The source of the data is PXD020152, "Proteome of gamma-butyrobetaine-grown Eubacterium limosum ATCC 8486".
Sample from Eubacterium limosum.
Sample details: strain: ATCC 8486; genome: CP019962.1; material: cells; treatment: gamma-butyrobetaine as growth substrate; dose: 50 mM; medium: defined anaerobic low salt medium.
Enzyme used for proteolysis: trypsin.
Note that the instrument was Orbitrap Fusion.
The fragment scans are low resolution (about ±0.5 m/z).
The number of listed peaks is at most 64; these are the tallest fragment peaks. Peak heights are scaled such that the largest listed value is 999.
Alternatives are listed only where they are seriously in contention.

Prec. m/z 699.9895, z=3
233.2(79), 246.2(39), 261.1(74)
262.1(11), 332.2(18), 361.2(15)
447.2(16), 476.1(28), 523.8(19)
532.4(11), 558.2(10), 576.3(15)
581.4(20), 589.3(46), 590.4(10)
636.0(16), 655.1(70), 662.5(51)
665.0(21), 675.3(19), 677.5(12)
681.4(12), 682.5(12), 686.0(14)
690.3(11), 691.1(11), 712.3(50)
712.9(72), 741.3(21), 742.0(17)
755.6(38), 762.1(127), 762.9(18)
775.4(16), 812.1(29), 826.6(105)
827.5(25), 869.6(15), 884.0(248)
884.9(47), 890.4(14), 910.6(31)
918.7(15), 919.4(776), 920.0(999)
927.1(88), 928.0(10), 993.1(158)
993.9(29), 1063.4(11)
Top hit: LFADEVDFDRDWLDDAR
Reliability: near certain, 99%
Elemental formula: C93H132N24O32 | Calculated mass: 2096.9439 Da | Cleavages seen: 10 of 16 | Observed mass: 2096.947 Da | Order taken from the database: F8-W12, A16-R17
Interpreted peaks: 233.2: a2+ | 246.2: y2+ | 261.1: b2+ | 476.1: y4+ | 589.3: y5+ | 590.4: y5+ isotope | 655.1: y10++ | 712.3: y11++ | 755.6: b12++ | 762.1: y12++ | 812.1: b13++ | 826.6: y13++ | 884.0: y14++ | 910.6: y15-H2O++ | 919.4: y15++ | 927.1: b15++ | 993.1: y16++